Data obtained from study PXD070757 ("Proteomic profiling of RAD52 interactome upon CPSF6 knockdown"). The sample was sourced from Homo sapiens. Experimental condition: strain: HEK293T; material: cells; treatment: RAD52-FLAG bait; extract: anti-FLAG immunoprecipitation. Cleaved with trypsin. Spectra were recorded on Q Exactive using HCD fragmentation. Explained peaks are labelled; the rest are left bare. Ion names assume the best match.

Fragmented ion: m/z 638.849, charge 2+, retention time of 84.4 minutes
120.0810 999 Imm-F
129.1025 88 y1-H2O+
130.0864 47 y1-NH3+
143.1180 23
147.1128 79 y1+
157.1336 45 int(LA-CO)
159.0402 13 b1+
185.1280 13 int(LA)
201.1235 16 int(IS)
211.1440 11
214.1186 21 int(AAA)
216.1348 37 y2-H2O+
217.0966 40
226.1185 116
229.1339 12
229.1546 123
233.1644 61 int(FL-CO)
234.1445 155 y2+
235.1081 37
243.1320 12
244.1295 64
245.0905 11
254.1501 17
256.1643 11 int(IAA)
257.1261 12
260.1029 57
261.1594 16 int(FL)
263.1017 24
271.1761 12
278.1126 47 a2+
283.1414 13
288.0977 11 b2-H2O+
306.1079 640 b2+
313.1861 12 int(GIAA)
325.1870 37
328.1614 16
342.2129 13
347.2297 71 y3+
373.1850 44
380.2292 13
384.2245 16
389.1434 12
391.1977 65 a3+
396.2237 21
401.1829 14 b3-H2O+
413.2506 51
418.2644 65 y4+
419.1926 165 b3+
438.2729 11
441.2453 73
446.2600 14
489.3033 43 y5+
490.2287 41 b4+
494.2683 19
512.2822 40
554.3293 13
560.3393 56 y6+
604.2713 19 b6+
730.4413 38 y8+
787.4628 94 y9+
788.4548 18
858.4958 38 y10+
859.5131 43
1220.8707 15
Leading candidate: (carb)-DFLAGGIAAAISK, highly likely, 90%
Calculated monoisotopic mass: 1275.6823 Da | Backbone bonds with an ion: 12 of 12 | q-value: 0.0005 | Source protein: ADP/ATP translocase 3 (SLC25A6, P12236) | Position in protein: 11-23 | Neutral mass: 1275.683 Da